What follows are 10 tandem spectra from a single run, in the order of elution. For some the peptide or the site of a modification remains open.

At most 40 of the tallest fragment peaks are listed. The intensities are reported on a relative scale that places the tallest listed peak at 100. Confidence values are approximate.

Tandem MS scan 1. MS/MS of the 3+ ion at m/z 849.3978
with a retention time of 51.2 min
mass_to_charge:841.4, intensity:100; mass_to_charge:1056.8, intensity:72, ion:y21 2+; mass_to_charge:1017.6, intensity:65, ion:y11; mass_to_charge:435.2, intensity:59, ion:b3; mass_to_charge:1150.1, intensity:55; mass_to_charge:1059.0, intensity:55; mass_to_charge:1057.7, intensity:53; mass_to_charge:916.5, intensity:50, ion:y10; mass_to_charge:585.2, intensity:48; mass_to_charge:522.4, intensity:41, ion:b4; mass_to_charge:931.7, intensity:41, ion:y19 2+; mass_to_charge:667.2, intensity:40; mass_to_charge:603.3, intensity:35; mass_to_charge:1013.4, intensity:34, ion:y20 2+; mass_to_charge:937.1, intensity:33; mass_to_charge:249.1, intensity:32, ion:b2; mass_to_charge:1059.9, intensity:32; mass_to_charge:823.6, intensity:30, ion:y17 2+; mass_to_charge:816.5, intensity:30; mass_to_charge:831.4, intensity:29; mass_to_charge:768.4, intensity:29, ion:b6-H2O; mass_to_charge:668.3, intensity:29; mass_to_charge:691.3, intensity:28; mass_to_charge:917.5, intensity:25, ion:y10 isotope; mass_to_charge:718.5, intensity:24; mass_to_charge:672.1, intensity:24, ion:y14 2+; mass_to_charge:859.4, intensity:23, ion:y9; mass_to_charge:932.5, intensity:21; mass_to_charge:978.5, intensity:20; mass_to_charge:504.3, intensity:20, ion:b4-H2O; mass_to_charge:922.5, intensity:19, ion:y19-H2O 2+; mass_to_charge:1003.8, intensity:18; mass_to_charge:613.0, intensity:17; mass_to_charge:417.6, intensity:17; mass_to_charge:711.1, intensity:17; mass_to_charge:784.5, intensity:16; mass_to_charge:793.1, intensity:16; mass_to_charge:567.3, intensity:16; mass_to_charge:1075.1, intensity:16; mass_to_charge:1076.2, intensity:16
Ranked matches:
1. [Gln->pyro-Glu]-QHWSYTDGFVTSHTGPAGSTTIGR [0.90]
Monoisotopic mass: 2545.1622 Da
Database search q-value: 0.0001
Residues the ladder does not order: Q1-H2, T6-D7, G8-V10, T11-H13, P16-R24

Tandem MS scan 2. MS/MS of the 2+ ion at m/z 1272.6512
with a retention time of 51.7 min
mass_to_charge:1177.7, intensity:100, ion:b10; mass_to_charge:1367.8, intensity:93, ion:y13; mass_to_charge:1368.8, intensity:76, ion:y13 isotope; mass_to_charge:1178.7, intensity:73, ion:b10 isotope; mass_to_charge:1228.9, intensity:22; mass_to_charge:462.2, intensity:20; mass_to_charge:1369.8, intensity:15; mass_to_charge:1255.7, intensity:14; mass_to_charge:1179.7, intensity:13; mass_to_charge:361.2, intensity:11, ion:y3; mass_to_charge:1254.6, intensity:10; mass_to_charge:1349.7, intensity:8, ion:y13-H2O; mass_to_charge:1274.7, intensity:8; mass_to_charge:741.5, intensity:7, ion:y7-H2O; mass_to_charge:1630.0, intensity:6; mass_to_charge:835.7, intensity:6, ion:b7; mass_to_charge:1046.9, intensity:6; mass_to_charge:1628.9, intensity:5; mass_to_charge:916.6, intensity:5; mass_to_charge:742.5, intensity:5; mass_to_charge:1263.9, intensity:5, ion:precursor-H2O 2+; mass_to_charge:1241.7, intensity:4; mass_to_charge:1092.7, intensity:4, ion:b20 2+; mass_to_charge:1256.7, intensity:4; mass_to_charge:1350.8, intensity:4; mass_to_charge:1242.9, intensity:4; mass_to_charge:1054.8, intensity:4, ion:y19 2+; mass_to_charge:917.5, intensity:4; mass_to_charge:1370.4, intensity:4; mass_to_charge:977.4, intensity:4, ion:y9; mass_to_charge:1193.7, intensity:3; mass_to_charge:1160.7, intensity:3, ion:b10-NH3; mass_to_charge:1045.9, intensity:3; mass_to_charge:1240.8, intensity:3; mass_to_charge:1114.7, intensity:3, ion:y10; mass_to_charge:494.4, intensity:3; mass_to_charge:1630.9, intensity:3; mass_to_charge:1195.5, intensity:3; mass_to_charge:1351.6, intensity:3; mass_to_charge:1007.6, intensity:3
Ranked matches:
1. AHLDRIEQVDGPVHAFLAVDGER [0.90]
Monoisotopic mass: 2543.2881 Da
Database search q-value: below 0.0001
Taxon: Cutibacterium granulosum
Residues the ladder does not order: A1-D4, R5-E7, Q8-D10, G11-V13, A15-D20, G21-R23

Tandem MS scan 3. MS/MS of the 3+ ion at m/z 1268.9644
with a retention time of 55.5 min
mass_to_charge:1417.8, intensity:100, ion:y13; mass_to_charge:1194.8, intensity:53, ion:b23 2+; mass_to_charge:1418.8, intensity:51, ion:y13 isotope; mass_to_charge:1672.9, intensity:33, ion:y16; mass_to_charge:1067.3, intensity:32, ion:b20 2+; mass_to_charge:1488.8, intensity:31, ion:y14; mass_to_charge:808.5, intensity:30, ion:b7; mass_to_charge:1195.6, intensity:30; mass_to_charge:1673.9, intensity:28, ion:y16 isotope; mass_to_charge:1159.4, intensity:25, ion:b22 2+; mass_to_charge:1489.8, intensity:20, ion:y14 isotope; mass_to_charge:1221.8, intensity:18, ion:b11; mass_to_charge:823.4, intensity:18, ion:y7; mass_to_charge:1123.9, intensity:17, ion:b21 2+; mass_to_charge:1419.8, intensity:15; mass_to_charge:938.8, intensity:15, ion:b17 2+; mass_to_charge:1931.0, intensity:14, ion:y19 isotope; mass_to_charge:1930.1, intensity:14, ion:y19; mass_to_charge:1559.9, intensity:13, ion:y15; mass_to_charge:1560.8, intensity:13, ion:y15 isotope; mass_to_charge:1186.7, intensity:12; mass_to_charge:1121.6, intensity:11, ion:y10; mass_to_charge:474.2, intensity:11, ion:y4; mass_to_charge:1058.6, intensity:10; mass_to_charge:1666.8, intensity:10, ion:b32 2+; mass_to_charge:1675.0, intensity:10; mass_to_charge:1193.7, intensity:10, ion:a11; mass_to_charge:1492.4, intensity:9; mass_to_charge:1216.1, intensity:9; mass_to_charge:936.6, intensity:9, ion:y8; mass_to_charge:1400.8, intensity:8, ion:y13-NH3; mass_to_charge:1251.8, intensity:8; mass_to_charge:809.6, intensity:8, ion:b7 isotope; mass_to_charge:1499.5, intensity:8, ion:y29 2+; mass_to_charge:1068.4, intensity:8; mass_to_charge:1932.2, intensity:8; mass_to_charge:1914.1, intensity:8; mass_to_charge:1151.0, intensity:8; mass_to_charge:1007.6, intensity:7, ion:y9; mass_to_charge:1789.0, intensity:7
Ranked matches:
1. KPLRTPDGENLPHSAFDAADLAAPQANALSFDNQGR [0.90]
Monoisotopic mass: 3803.8616 Da
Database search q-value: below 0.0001
Taxon: Cutibacterium granulosum
Residues the ladder does not order: K1-D7, G8-L11, P12-D17, A18-D20, P24-A26, S30-D32, N33-R36

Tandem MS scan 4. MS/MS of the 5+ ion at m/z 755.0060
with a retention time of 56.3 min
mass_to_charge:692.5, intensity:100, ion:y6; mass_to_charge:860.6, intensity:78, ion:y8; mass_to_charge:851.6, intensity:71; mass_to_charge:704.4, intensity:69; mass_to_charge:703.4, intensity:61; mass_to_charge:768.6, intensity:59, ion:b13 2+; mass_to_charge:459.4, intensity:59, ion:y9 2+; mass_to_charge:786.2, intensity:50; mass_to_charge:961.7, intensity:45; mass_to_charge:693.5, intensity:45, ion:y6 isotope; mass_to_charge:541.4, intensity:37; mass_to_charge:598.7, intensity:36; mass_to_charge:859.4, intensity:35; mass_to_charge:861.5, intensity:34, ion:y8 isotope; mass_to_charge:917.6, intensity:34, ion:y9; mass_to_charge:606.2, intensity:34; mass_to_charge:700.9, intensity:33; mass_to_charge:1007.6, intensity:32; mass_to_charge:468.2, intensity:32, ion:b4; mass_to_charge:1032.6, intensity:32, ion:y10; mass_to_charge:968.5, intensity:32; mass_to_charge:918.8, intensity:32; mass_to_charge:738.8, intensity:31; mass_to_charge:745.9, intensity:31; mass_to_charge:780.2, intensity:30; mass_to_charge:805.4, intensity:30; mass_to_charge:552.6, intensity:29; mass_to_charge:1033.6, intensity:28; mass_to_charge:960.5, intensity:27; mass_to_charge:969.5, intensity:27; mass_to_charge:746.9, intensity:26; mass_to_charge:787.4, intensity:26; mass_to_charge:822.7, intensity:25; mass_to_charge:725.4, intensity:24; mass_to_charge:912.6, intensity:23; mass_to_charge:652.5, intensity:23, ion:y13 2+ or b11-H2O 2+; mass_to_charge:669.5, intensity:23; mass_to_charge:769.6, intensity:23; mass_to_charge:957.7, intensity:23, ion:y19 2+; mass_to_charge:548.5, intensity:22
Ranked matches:
1. VRPDTPERQELVDNHAELLAALTVADGPAPAHVIR [0.90]
Monoisotopic mass: 3769.9864 Da
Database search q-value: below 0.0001
Residues the ladder does not order: V1-D4, T5-D13, N14-A16, E17-A25, P28-A29, P30-R35

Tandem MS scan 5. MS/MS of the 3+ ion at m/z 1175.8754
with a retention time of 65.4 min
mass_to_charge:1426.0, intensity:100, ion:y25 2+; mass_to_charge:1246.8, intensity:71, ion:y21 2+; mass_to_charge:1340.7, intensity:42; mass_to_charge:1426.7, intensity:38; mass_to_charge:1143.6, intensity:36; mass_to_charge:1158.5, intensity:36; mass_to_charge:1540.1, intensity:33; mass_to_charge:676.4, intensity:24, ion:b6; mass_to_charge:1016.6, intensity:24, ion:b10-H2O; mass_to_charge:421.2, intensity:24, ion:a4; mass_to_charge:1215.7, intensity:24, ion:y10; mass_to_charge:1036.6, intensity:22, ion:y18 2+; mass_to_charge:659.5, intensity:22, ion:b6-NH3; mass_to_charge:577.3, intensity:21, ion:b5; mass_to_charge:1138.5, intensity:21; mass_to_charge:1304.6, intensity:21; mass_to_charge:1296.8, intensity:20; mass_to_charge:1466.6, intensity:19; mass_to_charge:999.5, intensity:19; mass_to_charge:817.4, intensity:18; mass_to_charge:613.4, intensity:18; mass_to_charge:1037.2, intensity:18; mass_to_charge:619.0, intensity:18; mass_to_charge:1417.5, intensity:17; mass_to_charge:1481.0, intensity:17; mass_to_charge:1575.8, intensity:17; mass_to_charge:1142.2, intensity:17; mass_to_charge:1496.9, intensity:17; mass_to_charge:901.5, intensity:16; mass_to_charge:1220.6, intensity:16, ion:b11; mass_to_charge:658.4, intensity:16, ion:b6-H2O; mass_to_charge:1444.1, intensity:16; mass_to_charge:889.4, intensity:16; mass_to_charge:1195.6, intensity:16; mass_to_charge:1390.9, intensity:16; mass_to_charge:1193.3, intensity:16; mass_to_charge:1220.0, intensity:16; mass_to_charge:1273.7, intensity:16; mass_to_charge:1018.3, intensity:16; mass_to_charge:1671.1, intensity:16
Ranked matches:
1. VSDFQVGDSVWFSGQSNRPGC[Carbamidomethyl]YAQYTLVDSR [0.60]

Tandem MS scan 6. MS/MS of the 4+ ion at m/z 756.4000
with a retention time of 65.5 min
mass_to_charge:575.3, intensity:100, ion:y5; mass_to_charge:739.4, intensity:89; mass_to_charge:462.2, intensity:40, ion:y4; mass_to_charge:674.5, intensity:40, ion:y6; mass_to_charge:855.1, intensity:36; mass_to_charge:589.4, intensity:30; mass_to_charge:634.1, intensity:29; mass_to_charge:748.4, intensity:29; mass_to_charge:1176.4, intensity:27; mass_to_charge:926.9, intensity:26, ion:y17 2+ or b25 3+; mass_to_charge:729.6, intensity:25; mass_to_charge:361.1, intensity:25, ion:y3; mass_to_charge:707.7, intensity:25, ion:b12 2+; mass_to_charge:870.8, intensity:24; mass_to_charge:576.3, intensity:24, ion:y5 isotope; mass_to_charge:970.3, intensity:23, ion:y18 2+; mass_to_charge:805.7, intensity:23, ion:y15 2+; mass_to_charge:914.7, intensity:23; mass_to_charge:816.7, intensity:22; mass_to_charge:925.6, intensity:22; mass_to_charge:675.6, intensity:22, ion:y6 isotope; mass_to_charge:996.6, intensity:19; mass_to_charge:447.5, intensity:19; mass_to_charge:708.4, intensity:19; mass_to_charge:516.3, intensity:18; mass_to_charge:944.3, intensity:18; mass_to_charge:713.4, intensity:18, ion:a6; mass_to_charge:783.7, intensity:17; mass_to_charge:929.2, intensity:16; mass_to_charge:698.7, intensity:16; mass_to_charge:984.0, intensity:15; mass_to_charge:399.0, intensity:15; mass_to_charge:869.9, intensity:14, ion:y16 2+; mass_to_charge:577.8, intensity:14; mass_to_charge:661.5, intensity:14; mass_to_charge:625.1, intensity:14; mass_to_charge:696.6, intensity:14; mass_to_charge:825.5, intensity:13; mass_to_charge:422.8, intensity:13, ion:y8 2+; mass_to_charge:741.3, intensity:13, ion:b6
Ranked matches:
1. RSQLQQTLESLELC[Carbamidomethyl]QAHVGGLVLTDAR [0.90]
Monoisotopic mass: 3021.5666 Da
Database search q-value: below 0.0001
Residues the ladder does not order: R1-Q6, T7-E9, S10-L11, L13-G19, G20-L21, D25-R27

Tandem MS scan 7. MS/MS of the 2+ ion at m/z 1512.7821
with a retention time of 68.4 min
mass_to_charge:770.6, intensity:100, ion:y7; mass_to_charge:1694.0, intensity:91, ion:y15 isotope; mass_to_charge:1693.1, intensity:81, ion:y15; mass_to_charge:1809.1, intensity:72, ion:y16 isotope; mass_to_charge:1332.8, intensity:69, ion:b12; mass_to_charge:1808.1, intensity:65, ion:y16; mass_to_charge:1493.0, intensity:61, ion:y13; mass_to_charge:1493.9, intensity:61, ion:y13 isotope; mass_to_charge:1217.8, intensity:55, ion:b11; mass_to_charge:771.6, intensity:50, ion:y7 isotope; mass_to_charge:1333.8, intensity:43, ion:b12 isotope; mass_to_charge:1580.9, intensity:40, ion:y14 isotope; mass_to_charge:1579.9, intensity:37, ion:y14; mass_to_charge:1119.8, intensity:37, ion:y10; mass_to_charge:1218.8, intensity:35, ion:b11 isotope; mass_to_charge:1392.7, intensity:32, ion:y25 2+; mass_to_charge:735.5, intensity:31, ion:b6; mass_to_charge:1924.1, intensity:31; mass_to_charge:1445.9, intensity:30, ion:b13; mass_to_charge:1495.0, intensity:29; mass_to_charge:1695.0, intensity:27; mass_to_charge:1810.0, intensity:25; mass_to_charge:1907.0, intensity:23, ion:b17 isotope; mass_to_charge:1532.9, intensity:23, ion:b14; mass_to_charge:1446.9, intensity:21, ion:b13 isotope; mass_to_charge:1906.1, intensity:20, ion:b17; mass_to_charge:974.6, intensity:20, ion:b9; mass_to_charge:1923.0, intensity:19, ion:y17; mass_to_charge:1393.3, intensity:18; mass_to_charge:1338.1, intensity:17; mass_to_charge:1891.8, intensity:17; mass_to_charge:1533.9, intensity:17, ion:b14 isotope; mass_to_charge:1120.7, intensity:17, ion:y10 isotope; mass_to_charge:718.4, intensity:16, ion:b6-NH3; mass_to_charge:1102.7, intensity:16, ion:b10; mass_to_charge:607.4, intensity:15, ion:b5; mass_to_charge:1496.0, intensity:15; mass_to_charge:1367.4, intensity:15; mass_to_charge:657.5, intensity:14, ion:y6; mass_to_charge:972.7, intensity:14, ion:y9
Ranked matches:
1. KIHVEQPAAQDDLSPFEFSDLGQALLR [0.99]
Monoisotopic mass: 3023.5352 Da
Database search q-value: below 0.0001
Taxon: Cutibacterium granulosum
Residues the ladder does not order: K1-I2, H3-E5, P7-A9, P15-E17, S19-D20, G22-R27

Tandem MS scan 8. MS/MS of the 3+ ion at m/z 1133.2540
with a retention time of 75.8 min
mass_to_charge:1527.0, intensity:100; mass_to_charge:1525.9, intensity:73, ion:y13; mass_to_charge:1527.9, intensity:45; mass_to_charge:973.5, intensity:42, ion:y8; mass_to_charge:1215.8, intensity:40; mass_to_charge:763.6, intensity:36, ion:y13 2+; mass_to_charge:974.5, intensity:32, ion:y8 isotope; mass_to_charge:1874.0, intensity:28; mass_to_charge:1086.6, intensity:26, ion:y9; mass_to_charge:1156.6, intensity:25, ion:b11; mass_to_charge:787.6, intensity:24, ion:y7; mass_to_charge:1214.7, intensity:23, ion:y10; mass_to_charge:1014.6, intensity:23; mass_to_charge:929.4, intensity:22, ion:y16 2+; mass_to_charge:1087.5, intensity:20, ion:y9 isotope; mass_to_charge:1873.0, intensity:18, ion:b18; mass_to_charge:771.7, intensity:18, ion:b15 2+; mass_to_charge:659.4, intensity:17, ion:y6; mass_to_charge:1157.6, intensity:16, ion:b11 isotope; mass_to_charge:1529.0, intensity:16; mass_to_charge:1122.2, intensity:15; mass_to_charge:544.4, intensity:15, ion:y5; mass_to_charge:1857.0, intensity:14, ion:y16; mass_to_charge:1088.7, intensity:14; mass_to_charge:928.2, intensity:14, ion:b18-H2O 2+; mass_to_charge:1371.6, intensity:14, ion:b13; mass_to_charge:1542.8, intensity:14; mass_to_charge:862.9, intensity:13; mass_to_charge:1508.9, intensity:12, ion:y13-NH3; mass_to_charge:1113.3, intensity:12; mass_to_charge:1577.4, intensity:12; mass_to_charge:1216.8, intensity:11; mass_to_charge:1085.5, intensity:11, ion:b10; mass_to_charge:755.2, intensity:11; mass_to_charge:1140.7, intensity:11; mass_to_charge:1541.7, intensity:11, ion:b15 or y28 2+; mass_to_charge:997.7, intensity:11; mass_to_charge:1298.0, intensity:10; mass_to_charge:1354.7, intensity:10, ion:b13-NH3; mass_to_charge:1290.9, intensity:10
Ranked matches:
1. VDTNTNQQLAASQGIMSLPTIQIWQDGQIVK [0.90]
Monoisotopic mass: 3396.7348 Da
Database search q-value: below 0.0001
Taxon: Cutibacterium granulosum
Residues the ladder does not order: V1-A10, S12-Q13, G14-I15, M16-L18, P19-I21, G27-K31

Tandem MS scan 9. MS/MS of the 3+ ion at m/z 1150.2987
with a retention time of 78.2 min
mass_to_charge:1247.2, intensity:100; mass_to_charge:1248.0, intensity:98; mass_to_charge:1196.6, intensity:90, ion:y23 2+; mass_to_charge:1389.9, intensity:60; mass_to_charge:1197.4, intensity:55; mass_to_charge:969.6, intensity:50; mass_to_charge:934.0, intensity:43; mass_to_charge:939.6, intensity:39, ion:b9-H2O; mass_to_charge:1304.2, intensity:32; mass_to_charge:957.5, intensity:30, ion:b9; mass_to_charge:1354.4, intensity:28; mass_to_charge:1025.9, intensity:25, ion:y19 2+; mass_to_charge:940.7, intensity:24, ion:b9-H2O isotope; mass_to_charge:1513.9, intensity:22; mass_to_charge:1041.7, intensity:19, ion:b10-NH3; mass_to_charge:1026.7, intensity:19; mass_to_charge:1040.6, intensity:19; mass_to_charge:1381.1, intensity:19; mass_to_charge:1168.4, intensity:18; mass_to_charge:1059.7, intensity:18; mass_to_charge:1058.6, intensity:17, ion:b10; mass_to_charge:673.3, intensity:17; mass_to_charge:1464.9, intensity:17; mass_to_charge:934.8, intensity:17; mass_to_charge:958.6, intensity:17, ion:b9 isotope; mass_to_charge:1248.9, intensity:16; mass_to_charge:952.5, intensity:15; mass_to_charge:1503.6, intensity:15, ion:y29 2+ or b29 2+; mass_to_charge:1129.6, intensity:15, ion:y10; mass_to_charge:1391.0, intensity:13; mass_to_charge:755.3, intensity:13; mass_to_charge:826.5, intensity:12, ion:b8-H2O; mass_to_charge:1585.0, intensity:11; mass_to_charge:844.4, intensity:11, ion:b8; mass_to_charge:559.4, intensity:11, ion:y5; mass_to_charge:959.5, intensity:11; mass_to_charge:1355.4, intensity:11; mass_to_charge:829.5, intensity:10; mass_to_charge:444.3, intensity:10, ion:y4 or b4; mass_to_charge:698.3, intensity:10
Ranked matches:
1. AMLQDIATLTGGQVIAPEVGLKLDQVDLDVLGR [0.90]
Monoisotopic mass: 3447.8647 Da
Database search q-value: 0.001
Residues the ladder does not order: A1-T8, G11-V14, I15-L23, D24-L28, D29-R33

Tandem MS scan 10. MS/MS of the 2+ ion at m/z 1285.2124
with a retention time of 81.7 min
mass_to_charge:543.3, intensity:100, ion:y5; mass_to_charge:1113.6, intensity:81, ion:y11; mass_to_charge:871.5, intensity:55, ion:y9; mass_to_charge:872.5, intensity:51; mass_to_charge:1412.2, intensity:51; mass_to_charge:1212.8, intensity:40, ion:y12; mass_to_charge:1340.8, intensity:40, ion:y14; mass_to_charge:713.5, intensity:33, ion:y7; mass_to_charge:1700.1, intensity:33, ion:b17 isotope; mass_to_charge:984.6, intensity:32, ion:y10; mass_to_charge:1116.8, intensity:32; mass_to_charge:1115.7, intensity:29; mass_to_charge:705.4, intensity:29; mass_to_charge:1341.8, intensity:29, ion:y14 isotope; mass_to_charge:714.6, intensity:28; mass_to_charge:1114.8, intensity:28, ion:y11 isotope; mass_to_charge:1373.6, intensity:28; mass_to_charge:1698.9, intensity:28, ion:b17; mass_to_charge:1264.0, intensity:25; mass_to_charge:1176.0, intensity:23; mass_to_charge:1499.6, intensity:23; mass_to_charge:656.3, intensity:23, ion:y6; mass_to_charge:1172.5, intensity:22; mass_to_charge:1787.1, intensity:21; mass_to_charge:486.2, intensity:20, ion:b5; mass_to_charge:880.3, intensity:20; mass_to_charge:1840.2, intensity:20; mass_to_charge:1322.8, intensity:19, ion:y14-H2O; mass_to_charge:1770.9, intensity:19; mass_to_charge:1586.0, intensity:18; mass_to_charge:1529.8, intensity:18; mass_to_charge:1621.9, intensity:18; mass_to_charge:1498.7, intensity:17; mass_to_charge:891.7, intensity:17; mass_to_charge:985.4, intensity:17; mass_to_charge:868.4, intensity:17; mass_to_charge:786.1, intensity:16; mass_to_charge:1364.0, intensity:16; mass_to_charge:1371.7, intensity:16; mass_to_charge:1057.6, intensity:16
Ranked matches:
1. TSILADTTEALLGAVELSAGLPSALR [0.90]
Monoisotopic mass: 2568.4010 Da
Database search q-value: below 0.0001
Taxon: Cutibacterium granulosum
Residues the ladder does not order: T1-A5, D6-L12, G13-A14, S18-A19, P22-R26

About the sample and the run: The sample was obtained from Cutibacterium granulosum DSM 20700. The digest was prepared with trypsin. For these measurements the instrument was Orbitrap Fusion Lumos and fragmentation was done by CID. MS2 resolution: low (0.5 m/z tolerance).